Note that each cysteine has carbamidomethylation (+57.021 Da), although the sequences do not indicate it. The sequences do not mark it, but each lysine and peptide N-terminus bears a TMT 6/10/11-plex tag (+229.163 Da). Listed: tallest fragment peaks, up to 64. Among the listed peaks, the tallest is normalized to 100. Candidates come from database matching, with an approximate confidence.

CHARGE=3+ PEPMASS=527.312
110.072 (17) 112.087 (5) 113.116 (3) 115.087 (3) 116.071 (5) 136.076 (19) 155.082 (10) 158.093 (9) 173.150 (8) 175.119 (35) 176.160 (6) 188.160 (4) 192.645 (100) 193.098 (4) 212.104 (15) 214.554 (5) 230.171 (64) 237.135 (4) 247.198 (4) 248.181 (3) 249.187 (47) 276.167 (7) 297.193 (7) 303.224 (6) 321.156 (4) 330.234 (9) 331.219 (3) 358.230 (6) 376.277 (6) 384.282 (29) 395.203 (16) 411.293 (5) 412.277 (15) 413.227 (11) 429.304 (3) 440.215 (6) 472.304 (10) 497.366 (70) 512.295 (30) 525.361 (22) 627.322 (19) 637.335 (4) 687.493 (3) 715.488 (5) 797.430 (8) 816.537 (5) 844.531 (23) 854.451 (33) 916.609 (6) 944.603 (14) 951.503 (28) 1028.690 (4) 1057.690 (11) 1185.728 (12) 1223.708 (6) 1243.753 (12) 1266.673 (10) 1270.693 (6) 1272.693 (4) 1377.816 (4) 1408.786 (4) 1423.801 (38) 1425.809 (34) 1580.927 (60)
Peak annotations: 112.087 -> imm(R-NH3), 136.076 -> imm(Y), 158.093 -> y1-NH3, 175.119 -> y1, 230.171 -> whole tag, 321.156 -> y2-NH3, 330.234 -> a1, 358.230 -> b1, 395.203 -> y3, 472.304 -> b4++, 637.335 -> y5, 687.493 -> a2, 715.488 -> b2, 816.537 -> a3, 844.531 -> b3, 1185.728 -> b6
Hits:
#1 QKEVIEGYR: 99%
Mods: only the fixed ones | Chemical formula: C65[13C]8H120N16[15N]2O20 | Protein match: Transforming acidic coiled-coil-containing protein 3 (TACC3, Q9Y6A5) | Location: 732-740 | Observed mass: 1578.914 Da | Stretches of unproven order: I5-E6, G7-Y8

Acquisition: The material is from Homo sapiens. Sample conditions: strain: iPSC line with NKX2-1 GFP and SFTPC tdTomato reporters; material: iPSC-derived alveolar epithelial type 2 cells; genotype: doxycycline-inducible KRAS G12D in AAVS1; extract: whole proteome; tmt mix: doxycycline vs vehicle. Protein cleavage by trypsin. The experiment used Q Exactive HF-X as its mass spectrometer. Multiply charged fragments may be listed at their singly charged m/z, since the data were charge-deconvoluted.